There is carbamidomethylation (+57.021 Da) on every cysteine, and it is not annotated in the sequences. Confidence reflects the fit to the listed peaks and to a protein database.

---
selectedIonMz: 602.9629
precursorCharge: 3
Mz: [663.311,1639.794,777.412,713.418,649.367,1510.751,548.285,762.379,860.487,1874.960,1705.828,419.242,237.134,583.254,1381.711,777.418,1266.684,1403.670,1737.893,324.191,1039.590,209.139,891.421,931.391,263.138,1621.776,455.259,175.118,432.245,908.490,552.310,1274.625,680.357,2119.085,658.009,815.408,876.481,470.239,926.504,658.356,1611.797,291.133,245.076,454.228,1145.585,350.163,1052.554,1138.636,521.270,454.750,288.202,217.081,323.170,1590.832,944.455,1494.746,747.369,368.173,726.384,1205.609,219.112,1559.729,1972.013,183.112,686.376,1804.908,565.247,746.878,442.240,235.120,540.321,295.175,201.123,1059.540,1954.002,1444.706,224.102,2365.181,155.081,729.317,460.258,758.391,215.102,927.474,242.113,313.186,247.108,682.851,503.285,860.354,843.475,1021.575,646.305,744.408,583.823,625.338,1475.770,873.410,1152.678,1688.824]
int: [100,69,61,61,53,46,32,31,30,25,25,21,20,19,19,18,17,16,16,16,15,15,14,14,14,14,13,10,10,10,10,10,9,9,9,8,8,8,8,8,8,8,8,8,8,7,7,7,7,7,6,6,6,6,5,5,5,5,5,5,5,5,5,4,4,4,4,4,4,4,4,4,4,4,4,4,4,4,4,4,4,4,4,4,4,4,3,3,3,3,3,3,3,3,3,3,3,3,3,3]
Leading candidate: no peptide assigned
Precursor neutral mass: 1805.867 Da

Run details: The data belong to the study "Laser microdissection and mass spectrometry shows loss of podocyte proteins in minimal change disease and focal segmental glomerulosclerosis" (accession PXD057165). The sample derives from Homo sapiens. Sample details: material: kidney glomeruli (laser-microdissected, FFPE biopsy); clinical group: membranous nephropathy. Enzymatic digestion was performed using trypsin. The instrument in this experiment was Q Exactive.